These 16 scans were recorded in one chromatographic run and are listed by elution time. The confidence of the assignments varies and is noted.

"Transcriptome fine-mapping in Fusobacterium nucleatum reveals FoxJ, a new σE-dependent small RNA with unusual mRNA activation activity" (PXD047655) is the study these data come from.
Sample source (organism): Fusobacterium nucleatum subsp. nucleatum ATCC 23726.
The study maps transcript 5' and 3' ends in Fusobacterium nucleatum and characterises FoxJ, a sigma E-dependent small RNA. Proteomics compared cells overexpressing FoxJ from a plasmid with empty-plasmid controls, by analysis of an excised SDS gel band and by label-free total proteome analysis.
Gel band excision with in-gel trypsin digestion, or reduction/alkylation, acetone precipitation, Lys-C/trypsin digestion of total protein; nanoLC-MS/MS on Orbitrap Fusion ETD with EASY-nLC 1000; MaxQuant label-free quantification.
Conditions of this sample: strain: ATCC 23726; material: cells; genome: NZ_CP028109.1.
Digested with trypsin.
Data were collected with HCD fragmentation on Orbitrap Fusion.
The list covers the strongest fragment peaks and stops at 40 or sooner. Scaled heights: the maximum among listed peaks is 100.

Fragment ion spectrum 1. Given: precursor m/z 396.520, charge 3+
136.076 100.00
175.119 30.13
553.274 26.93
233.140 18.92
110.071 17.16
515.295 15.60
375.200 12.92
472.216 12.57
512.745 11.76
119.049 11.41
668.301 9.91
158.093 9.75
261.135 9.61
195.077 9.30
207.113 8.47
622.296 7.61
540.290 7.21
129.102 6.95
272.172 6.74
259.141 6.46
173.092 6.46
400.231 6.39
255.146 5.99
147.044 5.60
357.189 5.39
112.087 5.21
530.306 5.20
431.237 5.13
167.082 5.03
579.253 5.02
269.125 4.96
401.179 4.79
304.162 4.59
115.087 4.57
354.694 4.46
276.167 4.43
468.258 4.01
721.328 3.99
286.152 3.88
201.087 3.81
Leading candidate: no confident match

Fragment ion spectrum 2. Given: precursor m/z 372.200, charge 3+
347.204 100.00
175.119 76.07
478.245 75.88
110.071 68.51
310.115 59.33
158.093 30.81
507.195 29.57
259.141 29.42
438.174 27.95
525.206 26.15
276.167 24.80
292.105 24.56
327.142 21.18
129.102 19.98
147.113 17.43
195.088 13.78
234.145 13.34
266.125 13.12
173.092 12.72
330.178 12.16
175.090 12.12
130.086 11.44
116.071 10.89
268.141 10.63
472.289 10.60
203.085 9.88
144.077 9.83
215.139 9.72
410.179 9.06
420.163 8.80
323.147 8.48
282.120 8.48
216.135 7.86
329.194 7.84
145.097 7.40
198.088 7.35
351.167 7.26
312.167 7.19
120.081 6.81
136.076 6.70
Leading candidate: none found
Seems to contain ions of: DGHQSLMATR (3+), giving y1 175.119, y2 276.167, b3 310.115, y3 347.204, b4 438.174, y4 478.245, b5 525.206

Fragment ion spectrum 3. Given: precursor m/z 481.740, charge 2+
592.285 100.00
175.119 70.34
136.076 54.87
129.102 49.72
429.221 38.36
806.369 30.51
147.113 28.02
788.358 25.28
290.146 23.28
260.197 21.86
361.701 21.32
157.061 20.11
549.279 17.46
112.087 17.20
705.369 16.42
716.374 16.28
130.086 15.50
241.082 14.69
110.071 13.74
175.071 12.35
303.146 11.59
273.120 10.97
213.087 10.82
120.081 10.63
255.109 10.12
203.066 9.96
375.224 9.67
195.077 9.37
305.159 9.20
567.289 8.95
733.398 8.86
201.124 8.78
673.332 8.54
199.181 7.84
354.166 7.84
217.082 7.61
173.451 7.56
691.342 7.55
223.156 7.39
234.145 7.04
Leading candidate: SDNGTIDIK
Confidence in the match: 40%
Other contenders: ETDEIDLK (20%)
What each peak is (best match): [(129.102, "y1-H2O"), (130.086, "y1-NH3"), (147.113, "y1"), (175.071, "a2"), (203.066, "b2"), (260.197, "y2"), (375.224, "y3"), (429.221, "y8-H2O 2+")]

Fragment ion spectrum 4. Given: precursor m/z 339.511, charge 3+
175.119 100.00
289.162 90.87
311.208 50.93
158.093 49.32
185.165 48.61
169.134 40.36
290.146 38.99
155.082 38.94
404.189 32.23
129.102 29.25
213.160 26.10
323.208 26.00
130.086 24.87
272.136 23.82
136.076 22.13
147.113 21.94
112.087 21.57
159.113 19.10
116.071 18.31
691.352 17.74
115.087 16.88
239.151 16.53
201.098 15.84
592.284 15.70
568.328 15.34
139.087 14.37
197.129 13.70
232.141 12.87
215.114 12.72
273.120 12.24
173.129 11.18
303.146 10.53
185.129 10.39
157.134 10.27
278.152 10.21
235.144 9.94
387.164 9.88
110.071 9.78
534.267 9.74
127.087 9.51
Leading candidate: NKQELNDR
Confidence in the match: 30%
What each peak is: [(112.087, "immonium R-NH3"), (158.093, "y1-NH3"), (175.119, "y1"), (272.136, "y2-H2O"), (273.120, "y2-NH3"), (290.146, "y2"), (387.164, "y3-NH3"), (404.189, "y3")]

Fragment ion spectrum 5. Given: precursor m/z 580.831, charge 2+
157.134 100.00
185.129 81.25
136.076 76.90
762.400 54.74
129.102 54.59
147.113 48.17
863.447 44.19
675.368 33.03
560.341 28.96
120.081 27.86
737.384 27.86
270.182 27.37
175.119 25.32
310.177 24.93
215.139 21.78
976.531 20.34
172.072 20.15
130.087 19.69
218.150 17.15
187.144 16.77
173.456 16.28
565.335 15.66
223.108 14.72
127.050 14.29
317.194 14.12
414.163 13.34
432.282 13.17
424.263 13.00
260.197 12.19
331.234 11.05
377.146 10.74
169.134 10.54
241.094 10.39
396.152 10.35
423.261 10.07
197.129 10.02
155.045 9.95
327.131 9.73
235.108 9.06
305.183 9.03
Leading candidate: unassigned

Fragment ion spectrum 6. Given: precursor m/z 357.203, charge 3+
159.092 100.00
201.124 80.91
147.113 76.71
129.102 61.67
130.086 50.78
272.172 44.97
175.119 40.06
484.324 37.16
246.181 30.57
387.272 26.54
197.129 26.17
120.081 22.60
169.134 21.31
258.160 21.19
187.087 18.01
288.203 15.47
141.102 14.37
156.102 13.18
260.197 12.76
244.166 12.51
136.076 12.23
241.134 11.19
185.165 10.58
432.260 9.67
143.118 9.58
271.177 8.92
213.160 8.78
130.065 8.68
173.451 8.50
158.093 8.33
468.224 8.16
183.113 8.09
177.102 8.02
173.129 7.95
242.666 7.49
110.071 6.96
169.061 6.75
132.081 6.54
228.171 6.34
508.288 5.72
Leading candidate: no peptide assigned

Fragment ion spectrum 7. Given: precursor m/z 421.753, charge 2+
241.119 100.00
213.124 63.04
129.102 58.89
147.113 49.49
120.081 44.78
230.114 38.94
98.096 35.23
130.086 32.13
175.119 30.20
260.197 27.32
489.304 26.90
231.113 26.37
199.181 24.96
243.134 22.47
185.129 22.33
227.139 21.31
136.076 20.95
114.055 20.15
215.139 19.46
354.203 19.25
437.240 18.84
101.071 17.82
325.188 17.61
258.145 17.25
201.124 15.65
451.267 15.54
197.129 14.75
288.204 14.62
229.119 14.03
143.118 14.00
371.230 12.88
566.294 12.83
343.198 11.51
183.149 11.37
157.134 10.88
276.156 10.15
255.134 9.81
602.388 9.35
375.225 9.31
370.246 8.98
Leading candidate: none found

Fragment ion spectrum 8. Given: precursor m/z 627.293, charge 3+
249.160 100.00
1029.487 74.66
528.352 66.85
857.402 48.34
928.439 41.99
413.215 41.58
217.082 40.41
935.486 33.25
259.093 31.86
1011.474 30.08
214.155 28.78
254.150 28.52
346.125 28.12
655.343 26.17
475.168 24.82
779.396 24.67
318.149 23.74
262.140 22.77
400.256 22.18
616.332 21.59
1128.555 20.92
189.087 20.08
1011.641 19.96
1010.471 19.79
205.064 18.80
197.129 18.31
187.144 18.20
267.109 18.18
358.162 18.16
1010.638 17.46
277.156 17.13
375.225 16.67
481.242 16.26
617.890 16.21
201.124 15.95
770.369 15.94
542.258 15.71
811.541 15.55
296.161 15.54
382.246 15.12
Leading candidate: not identified

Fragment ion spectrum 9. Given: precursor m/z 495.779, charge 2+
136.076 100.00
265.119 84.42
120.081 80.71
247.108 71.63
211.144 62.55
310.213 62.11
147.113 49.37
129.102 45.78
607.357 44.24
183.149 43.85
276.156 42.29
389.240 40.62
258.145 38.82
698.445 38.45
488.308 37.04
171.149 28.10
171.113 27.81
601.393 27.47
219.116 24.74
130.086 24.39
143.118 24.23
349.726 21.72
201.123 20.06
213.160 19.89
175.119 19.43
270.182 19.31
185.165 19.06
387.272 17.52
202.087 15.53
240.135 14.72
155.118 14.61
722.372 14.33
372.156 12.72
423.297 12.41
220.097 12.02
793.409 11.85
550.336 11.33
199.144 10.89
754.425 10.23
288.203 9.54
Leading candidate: EYPLVIEK
Confidence in the match: 99%
Share of listed intensity explained: 61%; Cleavages seen: 6 of 7; Protein's organism: Fusobacterium nucleatum
What each peak is: [(129.102, "y1-H2O"), (130.086, "y1-NH3"), (136.076, "immonium Y"), (147.113, "y1"), (183.149, "PL-CO internal"), (185.165, "LV-CO internal"), (211.144, "PL internal"), (213.160, "LV internal"), (258.145, "y2-H2O"), (265.119, "a2"), (276.156, "y2"), (310.213, "PLV internal"), (349.726, "y6 2+"), (372.156, "b3-H2O"), (389.240, "y3"), (423.297, "PLVI internal"), (488.308, "y4"), (601.393, "y5"), (698.445, "y6")]

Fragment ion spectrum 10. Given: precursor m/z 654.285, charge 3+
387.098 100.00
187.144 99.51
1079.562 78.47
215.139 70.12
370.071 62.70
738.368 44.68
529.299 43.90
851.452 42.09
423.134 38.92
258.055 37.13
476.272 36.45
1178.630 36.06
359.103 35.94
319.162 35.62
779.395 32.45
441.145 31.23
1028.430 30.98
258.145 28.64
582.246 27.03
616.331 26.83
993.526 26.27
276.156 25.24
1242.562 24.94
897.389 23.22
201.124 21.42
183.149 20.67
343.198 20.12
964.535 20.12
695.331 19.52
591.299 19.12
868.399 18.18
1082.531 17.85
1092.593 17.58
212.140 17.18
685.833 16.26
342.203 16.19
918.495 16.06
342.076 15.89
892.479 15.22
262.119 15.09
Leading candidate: no confident match
Seems to contain ions of: KVDIIFDSIEK (2+), giving y2 276.156, b3 343.198, y4 476.272, y5 591.299, y6 738.368, y7 851.452, b8 918.495, y8 964.535, y9 1079.562, y10 1178.630

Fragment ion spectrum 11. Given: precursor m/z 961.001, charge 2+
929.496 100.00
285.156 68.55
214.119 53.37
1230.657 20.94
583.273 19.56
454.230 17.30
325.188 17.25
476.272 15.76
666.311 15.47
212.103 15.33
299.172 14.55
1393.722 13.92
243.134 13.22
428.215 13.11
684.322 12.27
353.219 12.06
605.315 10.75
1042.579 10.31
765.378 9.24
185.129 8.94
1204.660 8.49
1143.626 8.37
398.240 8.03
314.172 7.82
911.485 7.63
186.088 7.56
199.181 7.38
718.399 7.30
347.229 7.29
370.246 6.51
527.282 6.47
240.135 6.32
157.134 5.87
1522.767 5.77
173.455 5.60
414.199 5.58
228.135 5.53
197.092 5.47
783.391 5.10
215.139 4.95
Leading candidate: none found
Seems to contain ions of: VNALEYSTIPNLEETVK (2+), giving b2 214.119, b3 285.156, y3 347.229, b4 398.240, y4 476.272, b5 527.282, y5 605.315, y6 718.399, y8 929.496, y9 1042.579, y10 1143.626, y11 1230.657, y12 1393.722, y13 1522.767

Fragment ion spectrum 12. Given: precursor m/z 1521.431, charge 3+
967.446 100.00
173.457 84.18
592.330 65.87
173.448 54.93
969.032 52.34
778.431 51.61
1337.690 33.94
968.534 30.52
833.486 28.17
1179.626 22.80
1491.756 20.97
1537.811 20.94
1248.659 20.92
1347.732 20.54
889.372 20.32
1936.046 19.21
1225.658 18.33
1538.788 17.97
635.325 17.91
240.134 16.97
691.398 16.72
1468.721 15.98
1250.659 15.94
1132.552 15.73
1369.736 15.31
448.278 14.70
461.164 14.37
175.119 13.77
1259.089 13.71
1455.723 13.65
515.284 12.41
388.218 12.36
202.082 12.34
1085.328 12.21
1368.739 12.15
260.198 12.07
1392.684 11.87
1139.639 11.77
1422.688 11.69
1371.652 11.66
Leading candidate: unknown

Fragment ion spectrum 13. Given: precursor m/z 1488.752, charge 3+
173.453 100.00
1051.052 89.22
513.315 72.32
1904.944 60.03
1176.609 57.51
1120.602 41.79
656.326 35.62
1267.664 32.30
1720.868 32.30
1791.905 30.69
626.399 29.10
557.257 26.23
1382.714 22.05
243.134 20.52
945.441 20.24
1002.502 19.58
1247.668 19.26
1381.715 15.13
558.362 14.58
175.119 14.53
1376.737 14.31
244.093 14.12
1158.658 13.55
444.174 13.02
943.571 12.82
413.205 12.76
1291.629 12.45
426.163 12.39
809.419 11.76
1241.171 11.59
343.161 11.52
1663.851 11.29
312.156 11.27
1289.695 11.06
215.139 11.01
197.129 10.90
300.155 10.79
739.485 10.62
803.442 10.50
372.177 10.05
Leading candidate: no peptide assigned

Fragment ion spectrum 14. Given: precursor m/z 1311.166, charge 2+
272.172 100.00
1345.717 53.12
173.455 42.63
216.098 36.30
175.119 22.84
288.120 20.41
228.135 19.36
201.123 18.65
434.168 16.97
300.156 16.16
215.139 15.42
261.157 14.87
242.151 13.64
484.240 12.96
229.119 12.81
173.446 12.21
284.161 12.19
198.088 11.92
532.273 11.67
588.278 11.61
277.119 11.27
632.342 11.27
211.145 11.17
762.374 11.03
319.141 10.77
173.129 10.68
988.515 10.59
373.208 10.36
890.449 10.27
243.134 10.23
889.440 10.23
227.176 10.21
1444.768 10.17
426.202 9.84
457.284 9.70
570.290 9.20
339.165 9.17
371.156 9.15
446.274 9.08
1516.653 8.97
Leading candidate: none found

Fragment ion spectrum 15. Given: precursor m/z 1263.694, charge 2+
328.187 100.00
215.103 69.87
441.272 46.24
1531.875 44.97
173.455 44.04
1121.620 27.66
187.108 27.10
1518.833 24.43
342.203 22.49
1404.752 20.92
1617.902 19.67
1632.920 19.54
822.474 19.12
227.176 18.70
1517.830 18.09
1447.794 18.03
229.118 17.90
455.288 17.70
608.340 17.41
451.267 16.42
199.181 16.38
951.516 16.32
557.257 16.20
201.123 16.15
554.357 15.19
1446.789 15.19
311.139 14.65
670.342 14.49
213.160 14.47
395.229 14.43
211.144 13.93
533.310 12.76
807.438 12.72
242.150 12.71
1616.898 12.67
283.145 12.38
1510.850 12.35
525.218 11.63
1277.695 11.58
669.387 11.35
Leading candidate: no confident match

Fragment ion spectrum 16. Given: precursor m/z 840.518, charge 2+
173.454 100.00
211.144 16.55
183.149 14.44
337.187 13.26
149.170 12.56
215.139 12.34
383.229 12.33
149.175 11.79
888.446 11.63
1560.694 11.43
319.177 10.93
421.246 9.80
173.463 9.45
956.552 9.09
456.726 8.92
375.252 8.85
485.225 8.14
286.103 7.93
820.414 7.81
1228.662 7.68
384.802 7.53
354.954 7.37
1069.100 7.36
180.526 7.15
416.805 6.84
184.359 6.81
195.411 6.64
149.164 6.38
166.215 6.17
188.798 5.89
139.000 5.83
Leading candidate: not identified